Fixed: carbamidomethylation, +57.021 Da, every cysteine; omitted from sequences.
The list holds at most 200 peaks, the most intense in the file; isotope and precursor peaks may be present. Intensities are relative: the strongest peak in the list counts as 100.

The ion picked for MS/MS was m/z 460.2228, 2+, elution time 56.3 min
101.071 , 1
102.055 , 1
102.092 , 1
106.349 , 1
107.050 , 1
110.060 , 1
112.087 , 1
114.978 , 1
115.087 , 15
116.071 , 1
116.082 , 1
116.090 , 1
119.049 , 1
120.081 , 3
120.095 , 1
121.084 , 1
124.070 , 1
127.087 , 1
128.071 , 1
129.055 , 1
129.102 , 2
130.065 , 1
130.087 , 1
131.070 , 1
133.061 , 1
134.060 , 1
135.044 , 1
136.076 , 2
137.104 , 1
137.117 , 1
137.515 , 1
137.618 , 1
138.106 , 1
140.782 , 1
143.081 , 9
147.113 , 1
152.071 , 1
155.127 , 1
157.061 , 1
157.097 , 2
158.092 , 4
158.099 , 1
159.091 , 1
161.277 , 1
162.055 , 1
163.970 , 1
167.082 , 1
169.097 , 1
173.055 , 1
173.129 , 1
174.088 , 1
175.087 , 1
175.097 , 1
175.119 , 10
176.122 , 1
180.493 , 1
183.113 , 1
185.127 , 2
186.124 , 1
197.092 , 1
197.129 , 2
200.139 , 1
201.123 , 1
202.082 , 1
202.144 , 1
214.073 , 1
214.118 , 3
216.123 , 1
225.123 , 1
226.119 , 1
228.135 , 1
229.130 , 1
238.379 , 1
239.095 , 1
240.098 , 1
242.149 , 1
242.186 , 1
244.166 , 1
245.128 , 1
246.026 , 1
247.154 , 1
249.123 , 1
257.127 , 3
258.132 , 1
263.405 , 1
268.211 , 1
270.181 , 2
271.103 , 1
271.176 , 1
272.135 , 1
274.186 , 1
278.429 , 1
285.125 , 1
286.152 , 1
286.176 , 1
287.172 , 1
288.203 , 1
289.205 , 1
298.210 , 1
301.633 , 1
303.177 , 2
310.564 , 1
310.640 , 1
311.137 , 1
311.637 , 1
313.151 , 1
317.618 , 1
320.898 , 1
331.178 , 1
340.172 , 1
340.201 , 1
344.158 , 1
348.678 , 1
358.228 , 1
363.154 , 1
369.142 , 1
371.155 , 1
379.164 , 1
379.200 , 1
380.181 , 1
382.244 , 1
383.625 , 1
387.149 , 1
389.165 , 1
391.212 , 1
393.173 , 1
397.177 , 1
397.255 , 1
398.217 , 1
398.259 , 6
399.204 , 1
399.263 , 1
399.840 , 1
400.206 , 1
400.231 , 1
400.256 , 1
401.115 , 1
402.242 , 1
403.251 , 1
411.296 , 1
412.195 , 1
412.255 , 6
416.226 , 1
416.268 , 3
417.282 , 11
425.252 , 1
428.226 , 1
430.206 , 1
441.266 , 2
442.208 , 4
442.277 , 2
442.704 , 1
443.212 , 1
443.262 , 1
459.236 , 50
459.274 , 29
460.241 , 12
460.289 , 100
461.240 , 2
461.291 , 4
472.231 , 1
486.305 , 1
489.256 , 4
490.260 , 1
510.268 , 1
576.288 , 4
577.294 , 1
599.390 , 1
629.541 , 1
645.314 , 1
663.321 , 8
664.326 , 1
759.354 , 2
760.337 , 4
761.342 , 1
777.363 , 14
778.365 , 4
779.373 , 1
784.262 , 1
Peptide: (+43.01)-VNSSWQR 99%
Mods: carbamylation on the N-terminus | Molecular formula: C38H58N14O13 | Organism: Homo sapiens | Precursor neutral mass: 918.431 Da
Fragment annotation:
101.071,Imm-Q
112.087,Imm-R-NH3
115.087,a1
116.090,a1 isotope
143.081,b1
158.092,y1-NH3
159.091,Imm-W
174.088,internal-NS-CO
175.119,y1
176.122,y1 isotope
202.082,internal-NS
229.130,a2
240.098,b2-NH3
257.127,b2
258.132,b2 isotope
286.152,y2-NH3
303.177,y2
344.158,b3
380.181,y6-H2O 2+
472.231,y3-NH3
489.256,y3
490.260,y3 isotope
576.288,y4
577.294,y4 isotope
645.314,y5-H2O
663.321,y5
664.326,y5 isotope
759.354,y6-H2O
760.337,y6-NH3
761.342,y6-NH3 isotope
777.363,y6
778.365,y6 isotope
779.373,y6 2nd isotope

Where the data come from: The sample is from Homo sapiens. Conditions of this sample: material: cells; strain: 143B.TK- and its rho0 derivative (mixed); method: SILAC labelling, Q Exactive; silac mix: rho0 cells versus parental 143B.TK- cells. The protein sample was treated with trypsin for digestion. These are HCD spectra.